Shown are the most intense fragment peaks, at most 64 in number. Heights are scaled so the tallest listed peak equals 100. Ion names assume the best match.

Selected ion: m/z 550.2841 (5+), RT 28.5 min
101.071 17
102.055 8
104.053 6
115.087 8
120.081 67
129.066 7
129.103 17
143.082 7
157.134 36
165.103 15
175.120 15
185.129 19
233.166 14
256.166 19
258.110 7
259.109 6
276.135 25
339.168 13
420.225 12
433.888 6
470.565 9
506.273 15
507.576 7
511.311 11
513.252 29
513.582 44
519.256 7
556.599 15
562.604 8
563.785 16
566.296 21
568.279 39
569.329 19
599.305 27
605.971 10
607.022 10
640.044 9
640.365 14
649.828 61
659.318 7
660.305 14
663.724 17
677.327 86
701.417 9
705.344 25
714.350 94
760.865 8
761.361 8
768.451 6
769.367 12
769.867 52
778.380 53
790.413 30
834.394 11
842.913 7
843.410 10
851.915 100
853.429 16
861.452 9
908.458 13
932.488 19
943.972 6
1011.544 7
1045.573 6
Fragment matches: 101.071 immonium Q; 102.055 immonium E; 115.087 internal-AA-CO; 120.081 b3-H2O^2; 129.066 internal-AG; 143.082 internal-AA; 157.134 internal-IA-CO; 175.120 y1; 185.129 internal-IA; 256.166 internal-IAA; 258.110 internal-EQ; 276.135 internal-FQ; 339.168 b6^2; 420.225 b4; 506.273 y8^2; 511.311 y4; 519.256 y13^3; 563.785 y9^2; 568.279 y14^3; 599.305 y10^2; 605.971 y15^3; 649.828 y11^2; 659.318 b6-H2O; 660.305 b6-NH3; 677.327 b6; 705.344 y12-H2O^2; 714.350 y12^2; 768.451 y6; 769.867 y13-NH3^2; 778.380 y13^2; 790.413 b7; 842.913 y14-H2O^2; 843.410 y14-H2O^2 iso1; 851.915 y14^2; 861.452 b8; 908.458 y15^2; 932.488 b9; 943.972 y16^2; 1011.544 y8; 1045.573 b10
Shortlist: {"KAGYEQIAAIFQETADNEKEHAKR": "99%"}
Modifications: none
Molecular formula: C119H187N35O40
Calculated mass: 2746.3675 Da
Error: +6.1 ppm
Share of listed intensity explained: 75%
Cleavages seen: 15 of 23
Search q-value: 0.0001
Protein match: Rubrerythrin (SAMN02745219_03239, A0A1M6LTK3)

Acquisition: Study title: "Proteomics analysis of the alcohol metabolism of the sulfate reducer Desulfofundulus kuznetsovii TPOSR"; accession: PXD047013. The biological source of the sample is Desulfofundulus sp. TPOSR. The sample: strain: TPOSR (DSM 110707); genome: GCF_011393055.1; material: cells; treatment: lactate (20 mM) as electron donor; time: mid-exponential phase. Protease used: trypsin. MS2 spectra: HCD, acquired on Orbitrap Exploris 480.